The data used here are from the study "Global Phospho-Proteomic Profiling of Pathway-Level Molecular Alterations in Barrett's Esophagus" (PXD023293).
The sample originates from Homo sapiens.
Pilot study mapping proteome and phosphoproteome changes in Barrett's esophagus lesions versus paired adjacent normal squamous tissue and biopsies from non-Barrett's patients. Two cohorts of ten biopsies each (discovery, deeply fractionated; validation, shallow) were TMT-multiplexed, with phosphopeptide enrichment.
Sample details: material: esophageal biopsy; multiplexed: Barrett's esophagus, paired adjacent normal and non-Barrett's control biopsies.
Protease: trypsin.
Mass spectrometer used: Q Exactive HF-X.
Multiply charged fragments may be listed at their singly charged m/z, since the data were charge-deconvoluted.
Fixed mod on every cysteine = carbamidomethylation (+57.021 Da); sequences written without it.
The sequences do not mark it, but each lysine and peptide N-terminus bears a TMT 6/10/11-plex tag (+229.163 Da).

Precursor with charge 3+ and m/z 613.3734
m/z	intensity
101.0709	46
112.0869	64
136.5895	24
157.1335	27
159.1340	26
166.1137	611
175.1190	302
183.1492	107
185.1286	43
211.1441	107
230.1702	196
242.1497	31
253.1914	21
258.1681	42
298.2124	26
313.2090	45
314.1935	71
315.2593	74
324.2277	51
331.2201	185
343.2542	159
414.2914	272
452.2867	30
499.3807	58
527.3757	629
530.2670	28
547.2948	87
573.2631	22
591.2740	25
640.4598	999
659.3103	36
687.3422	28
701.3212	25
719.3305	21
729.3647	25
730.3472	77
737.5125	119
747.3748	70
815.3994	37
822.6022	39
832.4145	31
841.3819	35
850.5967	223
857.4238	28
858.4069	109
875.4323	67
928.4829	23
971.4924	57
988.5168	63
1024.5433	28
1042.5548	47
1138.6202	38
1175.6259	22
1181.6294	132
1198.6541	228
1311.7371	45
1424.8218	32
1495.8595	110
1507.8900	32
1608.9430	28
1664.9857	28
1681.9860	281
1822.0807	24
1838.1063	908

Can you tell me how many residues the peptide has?
Residue count: 14.

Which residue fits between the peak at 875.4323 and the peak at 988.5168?
A residue mass of 113.0841, that of leucine or isoleucine (L/I), matches the observed gap of 113.0845.

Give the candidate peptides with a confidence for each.
1. IALLPLLQAETDRR: almost certain, 99%

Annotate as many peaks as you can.
101.0709: immonium Q
112.0869: immonium R-NH3
157.1335: int(AL-CO)
166.1137: y(2)²⁺
175.1190: y(1)
183.1492: int(LP-CO)
185.1286: int(AL)
211.1441: int(LP)
230.1702: tag ion
242.1497: int(LQ)
298.2124: int(ALL)
313.2090: y(2)-H2O
314.1935: y(2)-NH3
315.2593: a(1)
324.2277: int(LLP)
331.2201: y(2)
343.2542: b(1)
414.2914: b(2)
452.2867: int(PLLQ)
499.3807: a(3)
527.3757: b(3)
530.2670: y(4)-NH3
547.2948: y(4)
640.4598: b(4)
659.3103: y(5)-NH3
729.3647: y(6)-H2O
730.3472: y(6)-NH3
737.5125: b(5)
747.3748: y(6)
822.6022: a(6)
850.5967: b(6)
857.4238: y(7)-H2O
858.4069: y(7)-NH3
875.4323: y(7)
971.4924: y(8)-NH3
988.5168: y(8)
1181.6294: y(10)-NH3
1198.6541: y(10)
1311.7371: y(11)
1424.8218: y(12)
1495.8595: y(13)
1507.8900: b(12)
1838.1063: parent

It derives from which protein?
NADH dehydrogenase [ubiquinone] 1 alpha subcomplex subunit 13 (NDUFA13, Q9P0J0), residues 69 to 82.

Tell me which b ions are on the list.
b1, b2, b3, b4, b5, b6 and b12.

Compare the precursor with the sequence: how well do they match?
We calculate m/z 613.3736, so the error is -0.2 ppm.